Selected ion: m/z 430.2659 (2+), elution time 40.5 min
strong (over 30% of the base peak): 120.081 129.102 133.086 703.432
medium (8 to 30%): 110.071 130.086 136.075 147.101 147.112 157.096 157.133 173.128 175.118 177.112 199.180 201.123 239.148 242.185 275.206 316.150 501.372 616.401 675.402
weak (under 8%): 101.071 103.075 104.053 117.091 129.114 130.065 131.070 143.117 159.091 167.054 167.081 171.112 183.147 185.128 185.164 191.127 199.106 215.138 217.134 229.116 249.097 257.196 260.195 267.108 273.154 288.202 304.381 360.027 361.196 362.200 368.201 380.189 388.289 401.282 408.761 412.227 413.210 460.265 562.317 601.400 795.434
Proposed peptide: (carb)-LSDLLKK
Estimated confidence: 0.90
Theoretical neutral mass: 858.5175 Da | Error: -0.3 ppm | Share of listed intensity explained: 41% | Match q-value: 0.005
Assignments:
m/z 129.102: a1
m/z 130.086: y1-NH3
m/z 147.112: y1
m/z 157.096: b1
m/z 257.196: y2-H2O
m/z 275.206: y2
m/z 316.150: int. SDL
m/z 388.289: y3
m/z 501.372: y4
m/z 616.401: y5
m/z 703.432: y6

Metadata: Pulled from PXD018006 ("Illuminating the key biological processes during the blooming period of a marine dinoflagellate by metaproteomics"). The sample material stems from Prorocentrum donghaiense. Metaproteomic comparison of field-collected cells of the bloom-forming marine dinoflagellate Prorocentrum donghaiense at non-bloom, mid-bloom and late-bloom stages, asking how high biomass growth is sustained under low CO2 and inorganic nutrients. The deposited runs appear to be high-pH fractions of peptide samples. Recorded for this sample: material: cells (field phytoplankton); setting: coastal sea, dinoflagellate bloom area; extract: tryptic peptides, high-pH reversed-phase fraction. Enzymatic digestion was performed using trypsin. Run on Q Exactive HF, fragmented with HCD.